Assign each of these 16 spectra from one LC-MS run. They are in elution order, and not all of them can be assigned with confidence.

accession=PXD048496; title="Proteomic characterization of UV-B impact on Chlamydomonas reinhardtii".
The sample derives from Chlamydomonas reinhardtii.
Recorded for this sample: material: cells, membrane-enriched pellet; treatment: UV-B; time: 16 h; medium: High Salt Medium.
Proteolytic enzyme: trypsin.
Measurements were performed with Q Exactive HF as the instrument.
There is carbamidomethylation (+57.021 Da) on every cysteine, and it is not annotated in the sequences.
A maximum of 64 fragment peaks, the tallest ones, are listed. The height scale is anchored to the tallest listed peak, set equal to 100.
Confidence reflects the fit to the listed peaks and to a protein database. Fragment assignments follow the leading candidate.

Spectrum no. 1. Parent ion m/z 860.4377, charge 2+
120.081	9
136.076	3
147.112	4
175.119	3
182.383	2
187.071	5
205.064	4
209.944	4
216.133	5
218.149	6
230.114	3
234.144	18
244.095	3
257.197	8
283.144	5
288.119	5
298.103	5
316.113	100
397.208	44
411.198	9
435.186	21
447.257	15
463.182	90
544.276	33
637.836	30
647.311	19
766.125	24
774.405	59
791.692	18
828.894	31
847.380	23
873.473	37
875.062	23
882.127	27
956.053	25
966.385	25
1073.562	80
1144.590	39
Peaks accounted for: 147.112 y1 +K; 218.149 y2 +A; 447.257 y4 +TQ; 774.405 y7 +AQQ; 873.473 y8 +V; 1073.562 y10 +AE; 1144.590 y11 +A; 647.311 b6; 847.380 b8 +AE; 411.198 b4-H2O; 120.081 imm(F)
Peptide: KANDFAAEVAQQTQAK
P(correct): 90%
Theoretical neutral mass: 1718.8588 Da; Precursor error: +1.2 ppm; Bonds covered: 7 of 15; Precursor neutral mass: 1718.861 Da; Stretches of unproven order: K1-F5, A7-E8, A10-Q12, T13-Q14

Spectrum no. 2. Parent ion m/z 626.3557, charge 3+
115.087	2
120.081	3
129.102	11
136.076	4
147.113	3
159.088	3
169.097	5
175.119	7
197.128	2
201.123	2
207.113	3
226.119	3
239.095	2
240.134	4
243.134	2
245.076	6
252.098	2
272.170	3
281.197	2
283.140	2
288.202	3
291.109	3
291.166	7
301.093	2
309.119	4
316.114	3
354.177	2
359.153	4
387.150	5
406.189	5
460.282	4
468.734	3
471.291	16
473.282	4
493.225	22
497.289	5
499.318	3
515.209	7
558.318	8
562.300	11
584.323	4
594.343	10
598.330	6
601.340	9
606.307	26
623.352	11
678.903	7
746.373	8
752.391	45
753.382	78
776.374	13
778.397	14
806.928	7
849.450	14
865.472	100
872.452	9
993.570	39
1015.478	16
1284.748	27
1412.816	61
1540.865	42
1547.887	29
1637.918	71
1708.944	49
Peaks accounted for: 175.119 y1 +R; 594.343 y11++; 1284.748 y12 +P; 1412.816 y14 +GA; 1540.865 y15 +Q; 1637.918 y16 +P; 1708.944 y17 +A; 169.097 b2 +AP; 240.134 b3 +A; 226.119 int. GAP; 283.140 int. PQG; 354.177 int. APQG
Peptide: APAPQGAPLRLPQGPPPGR
P(correct): 90%
Theoretical neutral mass: 1876.0431 Da; Precursor error: +1.1 ppm; Bonds covered: 7 of 18; Precursor neutral mass: 1876.045 Da; Stretches of unproven order: A1-P2, G6-A7, L9-G18

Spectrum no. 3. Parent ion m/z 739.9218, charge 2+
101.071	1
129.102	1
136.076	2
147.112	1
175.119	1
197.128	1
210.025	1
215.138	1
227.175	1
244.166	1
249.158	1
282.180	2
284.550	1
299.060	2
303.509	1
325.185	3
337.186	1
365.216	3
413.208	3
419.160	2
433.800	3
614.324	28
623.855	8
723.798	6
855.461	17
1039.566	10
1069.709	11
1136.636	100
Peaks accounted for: 175.119 y1 +R; 614.324 y6; 855.461 y8 +LQ; 1136.636 y11 +PAL; 215.138 b2 +LT; 413.208 y4-NH3; 623.855 y12-H2O++; 197.128 b2-H2O; 325.185 b3-H2O; 227.175 int. LL; 282.180 int. PAL; 101.071 imm(Q)
Peptide: LTQPALLQPSPGTR
P(correct): 90%
Theoretical neutral mass: 1477.8253 Da; Precursor error: +2.5 ppm; Bonds covered: 5 of 13; Precursor neutral mass: 1477.829 Da; Stretches of unproven order: L1-T2, P4-L6, L7-Q8, P9-T13

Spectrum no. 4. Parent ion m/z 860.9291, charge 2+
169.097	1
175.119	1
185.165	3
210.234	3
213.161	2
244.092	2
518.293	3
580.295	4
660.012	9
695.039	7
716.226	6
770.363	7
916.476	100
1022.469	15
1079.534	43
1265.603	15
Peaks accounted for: 518.293 y5; 916.476 y9; 1079.534 y10 +Y; 1265.603 y11 +W; 213.161 b2 +VL; 185.165 a2; 244.092 int. EN
Peptide: VLENWYPTAEAGKDK
P(correct): 90%
Theoretical neutral mass: 1719.8468 Da; Precursor error: -1.8 ppm; Bonds covered: 5 of 14; Precursor neutral mass: 1719.844 Da; Stretches of unproven order: V1-L2, E3-N4, P7-E10, A11-K15

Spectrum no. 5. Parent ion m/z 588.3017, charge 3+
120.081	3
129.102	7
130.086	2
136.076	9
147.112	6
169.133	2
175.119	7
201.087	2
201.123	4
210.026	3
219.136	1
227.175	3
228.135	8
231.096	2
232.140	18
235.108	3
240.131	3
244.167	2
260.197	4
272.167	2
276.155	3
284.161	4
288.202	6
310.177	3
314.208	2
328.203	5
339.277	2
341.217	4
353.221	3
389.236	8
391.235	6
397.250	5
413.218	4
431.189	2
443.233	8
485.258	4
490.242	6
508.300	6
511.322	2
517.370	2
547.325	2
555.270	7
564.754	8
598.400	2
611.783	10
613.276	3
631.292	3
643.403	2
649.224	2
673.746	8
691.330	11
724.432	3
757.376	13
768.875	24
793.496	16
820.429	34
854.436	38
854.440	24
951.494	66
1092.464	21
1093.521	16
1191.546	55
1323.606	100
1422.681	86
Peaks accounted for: 175.119 y1 +R; 232.140 y2 +G; 1093.521 y9; 611.783 y10++ +E; 1323.606 y11 +T; 1422.681 y12 +V; 228.135 b3 +GGL; 341.217 b4 +L; 757.376 b14-H2O++; 314.208 int. LVT; 136.076 imm(Y)
Peptide: GGLLVTECAYVRPDGR
P(correct): 90%
Theoretical neutral mass: 1761.8832 Da; Precursor error: +0.0 ppm; Bonds covered: 7 of 15; Precursor neutral mass: 1761.883 Da; Stretches of unproven order: G1-L3, C8-D14

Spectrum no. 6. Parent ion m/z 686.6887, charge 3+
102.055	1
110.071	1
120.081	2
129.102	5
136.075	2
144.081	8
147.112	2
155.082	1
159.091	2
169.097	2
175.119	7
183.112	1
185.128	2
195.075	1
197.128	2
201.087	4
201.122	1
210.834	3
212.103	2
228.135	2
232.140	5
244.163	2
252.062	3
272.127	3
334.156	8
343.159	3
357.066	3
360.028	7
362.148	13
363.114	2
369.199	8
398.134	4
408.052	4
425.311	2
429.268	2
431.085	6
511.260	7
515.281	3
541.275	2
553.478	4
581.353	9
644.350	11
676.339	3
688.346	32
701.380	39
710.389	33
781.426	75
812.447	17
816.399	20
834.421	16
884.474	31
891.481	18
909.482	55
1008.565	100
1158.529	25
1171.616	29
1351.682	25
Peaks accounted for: 175.119 y1 +R; 644.350 y5; 701.380 y6 +G; 816.399 y7 +D; 201.087 b2 +AE; 272.127 b3 +A; 343.159 b4 +A; 812.447 b8; 102.055 imm(E)
Peptide: AEAAIKEVVTTEDGPLCVR
P(correct): 90%
Theoretical neutral mass: 2057.0463 Da; Precursor error: -1.0 ppm; Bonds covered: 8 of 18; Precursor neutral mass: 2057.044 Da; Stretches of unproven order: A1-E2, I5-V8, V9-E12, P15-V18

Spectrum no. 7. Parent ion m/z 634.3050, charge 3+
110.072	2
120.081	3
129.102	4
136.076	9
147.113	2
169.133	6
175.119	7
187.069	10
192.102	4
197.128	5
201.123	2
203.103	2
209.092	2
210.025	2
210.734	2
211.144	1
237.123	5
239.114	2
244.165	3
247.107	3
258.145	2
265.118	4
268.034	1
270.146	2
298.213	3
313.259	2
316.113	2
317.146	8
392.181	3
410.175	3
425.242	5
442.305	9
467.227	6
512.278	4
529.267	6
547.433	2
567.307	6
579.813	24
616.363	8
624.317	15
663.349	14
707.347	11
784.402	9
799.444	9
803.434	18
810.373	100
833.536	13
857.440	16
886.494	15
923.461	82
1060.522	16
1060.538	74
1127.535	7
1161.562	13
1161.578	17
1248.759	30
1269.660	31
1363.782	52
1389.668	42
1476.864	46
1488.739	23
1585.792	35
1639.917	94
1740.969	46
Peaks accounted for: 175.119 y1 +R; 624.317 y6; 810.373 y8 +GE; 923.461 y9 +L; 1060.522 y10 +H; 1161.562 y11 +T; 1389.668 y13 +LD; 1488.739 y14 +V; 1585.792 y15 +P; 529.267 y15+++; 187.069 b2 +DA; 316.113 b3 +E; 784.402 y15-H2O++; 467.227 int. LDTH; 663.349 int. PVLDTH; 110.072 imm(H); 120.081 imm(F)
Peptide: DAEPVLDTHLGEGSSAFR
P(correct): 99%
Theoretical neutral mass: 1899.8963 Da; Precursor error: -1.6 ppm; Bonds covered: 10 of 17; Precursor neutral mass: 1899.893 Da; Stretches of unproven order: D1-A2, L6-D7, G11-E12, G13-F17

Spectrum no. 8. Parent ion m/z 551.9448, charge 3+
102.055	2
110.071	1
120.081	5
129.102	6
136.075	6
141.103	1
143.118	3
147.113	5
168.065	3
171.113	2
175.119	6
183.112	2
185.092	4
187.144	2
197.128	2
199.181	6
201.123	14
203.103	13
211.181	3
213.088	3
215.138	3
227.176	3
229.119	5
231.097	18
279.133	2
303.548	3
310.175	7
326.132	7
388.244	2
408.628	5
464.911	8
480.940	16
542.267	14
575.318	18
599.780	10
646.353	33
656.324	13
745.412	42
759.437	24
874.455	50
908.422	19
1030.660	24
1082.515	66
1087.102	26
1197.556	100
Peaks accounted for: 147.113 y1 +K; 310.175 y2 +Y; 1197.556 y10; 231.097 b2 +TE; 129.102 y1-H2O; 213.088 b2-H2O; 203.103 a2; 102.055 imm(E); 136.075 imm(Y)
Peptide: TEIIDGEALRDMYK
P(correct): 90%
Theoretical neutral mass: 1652.8080 Da; Precursor error: +2.8 ppm; Bonds covered: 4 of 13; Precursor neutral mass: 1652.813 Da; Stretches of unproven order: T1-E2, D5-M12

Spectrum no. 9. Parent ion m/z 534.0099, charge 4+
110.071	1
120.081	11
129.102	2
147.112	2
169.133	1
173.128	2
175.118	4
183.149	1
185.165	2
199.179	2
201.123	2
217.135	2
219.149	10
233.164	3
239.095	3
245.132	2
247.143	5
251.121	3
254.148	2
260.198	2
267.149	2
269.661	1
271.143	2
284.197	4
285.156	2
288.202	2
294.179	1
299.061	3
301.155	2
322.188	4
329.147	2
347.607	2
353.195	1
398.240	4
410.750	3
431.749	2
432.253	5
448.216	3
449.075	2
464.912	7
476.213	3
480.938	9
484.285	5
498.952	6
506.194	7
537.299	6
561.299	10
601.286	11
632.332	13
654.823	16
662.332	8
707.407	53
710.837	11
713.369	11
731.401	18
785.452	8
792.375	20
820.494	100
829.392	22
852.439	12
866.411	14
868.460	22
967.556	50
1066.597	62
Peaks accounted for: 175.118 y1 +R; 432.253 y4 +SIG; 561.299 y5 +E; 632.332 y6 +A; 731.401 y7 +V; 868.460 y8 +H; 654.823 y12++; 792.375 y14++ +FQ; 254.148 b3-H2O; 110.071 imm(H); 120.081 imm(F)
Peptide: ASLMFFQDSTHHVAESIGR
P(correct): 90%
Theoretical neutral mass: 2132.0109 Da; Precursor error: -0.2 ppm; Bonds covered: 8 of 18; Precursor neutral mass: 2132.010 Da; Stretches of unproven order: A1-F5, F6-Q7, D8-H11, S16-G18

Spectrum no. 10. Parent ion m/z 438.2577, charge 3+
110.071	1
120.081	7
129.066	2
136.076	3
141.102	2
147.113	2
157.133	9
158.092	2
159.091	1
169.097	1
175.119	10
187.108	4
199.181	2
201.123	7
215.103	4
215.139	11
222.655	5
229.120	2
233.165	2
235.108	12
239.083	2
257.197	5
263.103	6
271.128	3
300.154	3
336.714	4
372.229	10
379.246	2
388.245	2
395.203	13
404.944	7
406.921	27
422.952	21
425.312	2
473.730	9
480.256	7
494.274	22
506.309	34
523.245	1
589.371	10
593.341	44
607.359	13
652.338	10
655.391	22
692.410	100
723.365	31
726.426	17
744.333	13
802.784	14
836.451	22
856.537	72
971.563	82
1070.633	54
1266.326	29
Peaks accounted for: 175.119 y1 +R; 222.655 y3++ +RI; 336.714 y5++ +LD; 372.229 y6++ +A; 856.537 y7 +L; 971.563 y8 +D; 1070.633 y9 +V; 158.092 y1-NH3; 655.391 y5-NH3; 726.426 y6-NH3; 215.139 a2; 300.154 int. DLA
Peptide: EIVDLALDRIR
P(correct): 99%
Theoretical neutral mass: 1311.7510 Da; Precursor error: +0.2 ppm; Bonds covered: 7 of 10; Precursor neutral mass: 1311.751 Da; Stretches of unproven order: E1-I2, L7-D8, R9-I10

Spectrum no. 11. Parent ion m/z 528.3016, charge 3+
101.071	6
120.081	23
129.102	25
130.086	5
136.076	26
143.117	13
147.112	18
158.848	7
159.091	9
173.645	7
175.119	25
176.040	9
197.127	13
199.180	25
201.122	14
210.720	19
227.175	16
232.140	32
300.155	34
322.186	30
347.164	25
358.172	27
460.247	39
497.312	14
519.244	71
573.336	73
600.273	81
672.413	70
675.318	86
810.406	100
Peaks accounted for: 175.119 y1 +R; 232.140 y2 +G; 347.164 y3 +D; 460.247 y4 +L; 573.336 y5 +L; 672.413 y6 +V; 227.175 b2 +LI; 199.180 a2; 101.071 imm(Q)
Peptide: LIASGAAAGAQVLLDGR
P(correct): 90%
Theoretical neutral mass: 1581.8839 Da; Precursor error: -0.6 ppm; Bonds covered: 7 of 16; Precursor neutral mass: 1581.883 Da; Stretches of unproven order: A3-Q11

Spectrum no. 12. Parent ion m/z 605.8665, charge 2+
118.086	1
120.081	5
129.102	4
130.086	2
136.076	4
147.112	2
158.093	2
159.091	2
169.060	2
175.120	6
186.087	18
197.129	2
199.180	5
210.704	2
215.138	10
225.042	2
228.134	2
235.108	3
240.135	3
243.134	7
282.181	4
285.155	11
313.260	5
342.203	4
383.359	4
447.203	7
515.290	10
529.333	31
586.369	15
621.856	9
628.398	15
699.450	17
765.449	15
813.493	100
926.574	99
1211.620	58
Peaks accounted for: 175.120 y1 +R; 586.369 y5; 699.450 y6 +I; 813.493 y7 +N; 926.574 y8 +I; 186.087 b2 +AN; 285.155 b3 +V; 169.060 b2-NH3; 158.093 a2; 228.134 int. IN
Peptide: ANVININILAR
P(correct): 99%
Theoretical neutral mass: 1209.7194 Da; Precursor error: -0.7 ppm; Bonds covered: 6 of 10; Precursor neutral mass: 1209.718 Da; Stretches of unproven order: A1-N2, N7-A10

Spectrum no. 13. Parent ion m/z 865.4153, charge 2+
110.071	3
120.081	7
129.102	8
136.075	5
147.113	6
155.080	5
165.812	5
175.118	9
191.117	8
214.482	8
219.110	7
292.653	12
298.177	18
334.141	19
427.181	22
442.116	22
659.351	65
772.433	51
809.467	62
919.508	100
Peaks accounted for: 175.118 y1 +R; 659.351 y5; 772.433 y6 +I; 919.508 y7 +F; 219.110 b2 +AF; 334.141 b3 +D; 191.117 a2; 120.081 imm(F); 136.075 imm(Y)
Peptide: AFDAENYFIQENLR
P(correct): 90%
Theoretical neutral mass: 1728.8107 Da; Precursor error: +3.1 ppm; Bonds covered: 6 of 13; Precursor neutral mass: 1728.816 Da; Stretches of unproven order: A1-F2, A4-Y7, Q10-L13

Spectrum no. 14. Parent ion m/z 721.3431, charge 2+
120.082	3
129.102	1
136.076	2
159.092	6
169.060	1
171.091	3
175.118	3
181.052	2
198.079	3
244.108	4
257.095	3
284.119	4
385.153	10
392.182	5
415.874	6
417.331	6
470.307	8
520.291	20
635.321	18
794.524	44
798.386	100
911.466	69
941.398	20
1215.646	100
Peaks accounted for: 175.118 y1 +R; 520.291 y4 +IMT; 635.321 y5 +D; 798.386 y6 +Y; 911.466 y7 +L; 169.060 b2-H2O; 244.108 int. GW; 392.182 int. LYD; 136.076 imm(Y); 159.092 imm(W)
Peptide: EGTGWLYDIMTR
P(correct): 90%
Theoretical neutral mass: 1440.6708 Da; Precursor error: +0.6 ppm; Bonds covered: 5 of 11; Precursor neutral mass: 1440.672 Da; Stretches of unproven order: E1-W5, I9-T11

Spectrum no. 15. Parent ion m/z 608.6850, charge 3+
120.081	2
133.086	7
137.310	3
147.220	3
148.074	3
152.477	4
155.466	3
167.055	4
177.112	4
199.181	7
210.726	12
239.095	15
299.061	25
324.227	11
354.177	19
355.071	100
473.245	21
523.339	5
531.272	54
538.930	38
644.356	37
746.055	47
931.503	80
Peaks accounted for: 531.272 y4; 644.356 y5 +I; 931.503 y8 +TSV; 199.181 a2; 354.177 int. PQQ
Peptide: LLTPQQIVTSVIPCVR
P(correct): 60%
Precursor neutral mass: 1823.033 Da

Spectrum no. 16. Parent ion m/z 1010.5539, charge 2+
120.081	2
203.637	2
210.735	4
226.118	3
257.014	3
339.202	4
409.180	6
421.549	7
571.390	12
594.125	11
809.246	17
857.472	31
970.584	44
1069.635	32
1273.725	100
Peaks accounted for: 571.390 y5; 857.472 y8 +GND; 970.584 y9 +L; 1069.635 y10 +V; 1273.725 y12 +GF; 409.180 b3 +FFN; 226.118 int. PQ; 339.202 int. PQL; 120.081 imm(F)
Peptide: FFNPQLGFVLGNDGILLR
P(correct): 90%
Theoretical neutral mass: 2019.0942 Da; Precursor error: -0.5 ppm; Bonds covered: 6 of 17; Precursor neutral mass: 2019.093 Da; Stretches of unproven order: F1-N3, P4-L6, G7-F8, G11-D13, G14-R18